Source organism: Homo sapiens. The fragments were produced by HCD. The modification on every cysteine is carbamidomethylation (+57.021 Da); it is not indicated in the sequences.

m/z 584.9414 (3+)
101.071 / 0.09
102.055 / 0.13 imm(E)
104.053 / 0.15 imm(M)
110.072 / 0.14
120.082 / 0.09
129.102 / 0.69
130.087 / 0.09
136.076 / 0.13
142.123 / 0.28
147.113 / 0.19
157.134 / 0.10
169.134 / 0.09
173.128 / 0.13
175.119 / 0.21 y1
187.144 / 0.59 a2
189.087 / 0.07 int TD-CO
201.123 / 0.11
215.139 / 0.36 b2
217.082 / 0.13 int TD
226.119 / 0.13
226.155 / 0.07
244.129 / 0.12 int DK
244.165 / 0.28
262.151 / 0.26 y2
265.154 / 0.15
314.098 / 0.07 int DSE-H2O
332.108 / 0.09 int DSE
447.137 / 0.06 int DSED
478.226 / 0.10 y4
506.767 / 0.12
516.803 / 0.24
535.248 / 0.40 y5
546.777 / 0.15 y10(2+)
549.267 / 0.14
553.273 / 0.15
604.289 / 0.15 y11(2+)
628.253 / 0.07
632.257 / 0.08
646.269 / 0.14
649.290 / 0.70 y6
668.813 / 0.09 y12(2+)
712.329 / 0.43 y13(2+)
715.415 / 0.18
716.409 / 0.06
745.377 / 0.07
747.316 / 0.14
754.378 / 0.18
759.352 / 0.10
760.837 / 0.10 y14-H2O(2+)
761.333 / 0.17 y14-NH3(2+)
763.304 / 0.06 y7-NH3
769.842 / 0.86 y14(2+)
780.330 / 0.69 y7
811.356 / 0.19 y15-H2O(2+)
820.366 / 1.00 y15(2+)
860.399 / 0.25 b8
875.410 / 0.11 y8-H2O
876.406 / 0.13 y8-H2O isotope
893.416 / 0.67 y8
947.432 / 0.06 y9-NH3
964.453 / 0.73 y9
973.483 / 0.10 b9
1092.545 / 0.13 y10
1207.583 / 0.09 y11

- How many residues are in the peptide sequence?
  Residue count: 16.

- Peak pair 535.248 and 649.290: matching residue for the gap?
  gap=114.042; residue=asparagine (N); residue mass=114.043

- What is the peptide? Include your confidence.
    ITDSEDKALMNGSESR - confident